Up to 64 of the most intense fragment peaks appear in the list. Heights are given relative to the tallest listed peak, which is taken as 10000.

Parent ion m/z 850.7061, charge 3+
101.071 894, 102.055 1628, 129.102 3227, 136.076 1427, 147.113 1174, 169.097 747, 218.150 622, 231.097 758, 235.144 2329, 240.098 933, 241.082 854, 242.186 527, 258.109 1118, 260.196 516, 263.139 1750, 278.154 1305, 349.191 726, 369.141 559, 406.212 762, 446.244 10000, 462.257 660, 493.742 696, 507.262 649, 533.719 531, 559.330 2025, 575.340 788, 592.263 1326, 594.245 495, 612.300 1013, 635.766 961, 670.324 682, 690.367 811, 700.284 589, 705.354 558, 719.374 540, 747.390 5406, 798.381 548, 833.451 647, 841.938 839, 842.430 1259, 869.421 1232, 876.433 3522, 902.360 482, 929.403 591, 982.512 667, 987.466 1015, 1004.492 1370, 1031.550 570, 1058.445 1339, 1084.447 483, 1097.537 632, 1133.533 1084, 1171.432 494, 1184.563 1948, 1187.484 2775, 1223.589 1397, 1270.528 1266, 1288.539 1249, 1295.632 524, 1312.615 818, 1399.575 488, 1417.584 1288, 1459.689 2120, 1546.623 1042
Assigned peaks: y1 at 147.11, y2 at 278.15, y3 at 349.19, y4 at 446.24, y5 at 559.33, y6 at 690.37, y7 at 747.39, y8 at 876.43, y9 at 1004.49, y10 at 1133.53, b2 at 263.14, b8 at 929.40, b9 at 1058.45, b10 at 1187.48, b10(2+) at 594.25, b11 at 1288.54, b12 at 1417.58, b13 at 1546.62, b15(2+) at 902.36, y1-H2O at 129.10, y9-NH3 at 987.47, y9-H2O(2+) at 493.74, b11-H2O at 1270.53, b11-H2O(2+) at 635.77, b12-H2O at 1399.58, b12-H2O(2+) at 700.28, a2 at 235.14, int(PA) at 169.10, int(ET) at 231.10, int(EQ-H2O) at 240.10, int(EQ) at 258.11, Imm-Q at 101.07, Imm-E at 102.06, Imm-Y at 136.08
Proposed peptides:
1. VYLEGHDDEETEEQEGMLPAMK, 99%
Intensity explained: 70%; Bonds covered: 15 of 21; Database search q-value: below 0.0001; Source protein: DNA topoisomerase 1 (topA, F0RCB6); Location: 400-421; Protein's organism: Cellulophaga lytica; Neutral mass: 2549.096 Da; Order not fixed by the main ion series: V1-Y2, L3-D8

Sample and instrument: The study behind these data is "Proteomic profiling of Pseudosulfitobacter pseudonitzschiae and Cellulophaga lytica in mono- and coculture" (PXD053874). Species listed for the study: Cellulophaga lytica and Pseudosulfitobacter pseudonitzschiae. The sample: material: cells from agar colonies; medium: RMAR agar (1.2% agar). Enzymatic digestion was performed using trypsin. Which instrument and fragmentation? Orbitrap Exploris 480 and HCD.